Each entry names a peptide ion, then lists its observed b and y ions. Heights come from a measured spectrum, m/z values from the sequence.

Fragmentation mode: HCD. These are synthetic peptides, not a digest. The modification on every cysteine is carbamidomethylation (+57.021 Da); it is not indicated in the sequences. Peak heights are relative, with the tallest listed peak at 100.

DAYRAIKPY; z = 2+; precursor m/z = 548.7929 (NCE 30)
187.0713 2 [b2]
279.1339 100 [y2]
407.2289 6 [y3]
455.7609 2 [y7++]
458.2560 21 [b8++]
491.2794 10 [y8++]
506.2358 3 [b4]
577.2729 3 [b5]
690.3569 15 [b6]
818.4519 83 [b7]
910.5145 1 [y7]

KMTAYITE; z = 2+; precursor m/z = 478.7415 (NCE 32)
148.0604 85 [y1]
249.1081 100 [y2]
260.1427 4 [b2]
432.2275 11 [b4]
525.2555 7 [y4]
595.2908 55 [b5]
596.2926 13 [y5]
708.3749 33 [b6]
809.4226 8 [b7]

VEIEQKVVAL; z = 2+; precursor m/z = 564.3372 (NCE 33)
132.1019 31 [y1]
203.1390 42 [y2]
229.1183 100 [b2]
302.2074 2 [y3]
342.2024 9 [b3]
364.2029 2 [b6++]
413.7371 3 [b7++]
471.2449 5 [b4]
529.3708 9 [y5]
599.3035 6 [b5]
657.4294 9 [y6]
727.3985 13 [b6]
786.4720 10 [y7]
826.4669 23 [b7]
899.5560 8 [y8]
925.5353 8 [b8]
996.5724 2 [b9]
1028.5986 2 [y9]

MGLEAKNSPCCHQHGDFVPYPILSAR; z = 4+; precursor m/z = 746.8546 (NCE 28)
175.1190 2 [y1]
189.0692 3 [b2]
302.1533 2 [b3]
328.7081 30 [y6++]
333.1881 4 [y3]
410.2398 2 [y7++]
431.1959 2 [b4]
446.2722 17 [y4]
458.7662 11 [y8++]
502.2330 2 [b5]
508.3004 1 [y9++]
559.3562 9 [y5]
608.2521 24 [b16+++]
630.3279 2 [b6]
656.4090 100 [y6]
657.2749 24 [b17+++]
690.2977 7 [b18+++]
722.6486 2 [b19+++]
744.3709 2 [b7]
757.3209 1 [b13++]
819.4723 9 [y7]
825.8503 3 [b14++]
831.4029 2 [b8]
854.3611 1 [b15++]
911.8745 14 [b16++]
916.5251 60 [y8]
985.4088 23 [b17++]
1034.9430 45 [b18++]
1083.4694 2 [b19++]
1165.0010 6 [b20++]

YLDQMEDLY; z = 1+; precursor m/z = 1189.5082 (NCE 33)
182.0812 7 [y1]
277.1547 100 [b2]
392.1816 93 [b3]
520.2402 60 [b4]
651.2807 37 [b5]
780.3232 22 [b6]
895.3502 32 [b7]
1008.4343 7 [b8]

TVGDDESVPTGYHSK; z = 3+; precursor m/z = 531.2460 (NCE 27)
147.1128 1 [y1]
201.1234 20 [b2]
234.1448 3 [y2]
258.1448 1 [b3]
371.2037 4 [y3]
373.1718 1 [b4]
395.1981 63 [y7++]
444.7323 1 [y8++]
488.1987 2 [b5]
534.2671 1 [y4]
552.7697 1 [y10++]
591.2885 8 [y5]
610.2831 2 [y11++]
617.2413 2 [b6]
692.3362 10 [y6]
696.3073 31 [y13++]
704.2733 8 [b7]
745.8416 2 [y14++]
789.3890 100 [y7]
803.3417 1 [b8]
888.4574 5 [y8]
975.4894 5 [y9]

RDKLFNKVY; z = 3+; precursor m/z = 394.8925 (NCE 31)
182.0812 77 [y1]
257.1608 27 [b4++]
272.1353 43 [b2]
281.1496 6 [y2]
330.6950 5 [b5++]
387.7165 4 [b6++]
400.2303 100 [b3]
409.2445 12 [y3]
451.7640 48 [b7++]
501.2982 23 [b8++]
513.3143 23 [b4]
523.2875 10 [y4]
660.3828 23 [b5]
670.3559 8 [y5]
774.4257 38 [b6]
902.5207 5 [b7]

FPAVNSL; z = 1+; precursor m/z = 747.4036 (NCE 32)
219.1339 11 [y2]
245.1284 46 [b2]
316.1656 100 [b3]
333.1768 7 [y3]
415.2340 38 [b4]
432.2453 5 [y4]
529.2769 24 [b5]
600.3351 25 [y6]
616.3090 8 [b6]

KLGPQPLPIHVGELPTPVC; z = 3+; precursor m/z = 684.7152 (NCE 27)
179.0485 100 [y1]
278.1169 7 [y2]
367.7316 1 [b7++]
375.1697 73 [y3]
524.3191 3 [b5]
541.3295 5 [b10++]
573.2701 3 [y5]
590.8637 5 [b11++]
619.3744 4 [b12++]
683.8957 17 [b13++]
734.4559 3 [b7]
740.4377 42 [b14++]
788.9641 5 [b15++]
839.4880 64 [b16++]
888.0143 2 [b17++]
937.5486 41 [b18++]
944.5928 2 [b9]
1081.6517 1 [b10]
1479.8682 4 [b14]

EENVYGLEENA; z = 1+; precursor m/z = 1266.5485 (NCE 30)
204.0979 15 [y2]
259.0925 43 [b2]
333.1405 11 [y3]
373.1354 100 [b3]
472.2038 52 [b4]
635.2672 12 [b5]
692.2886 24 [b6]
795.3519 20 [y7]
805.3727 23 [b7]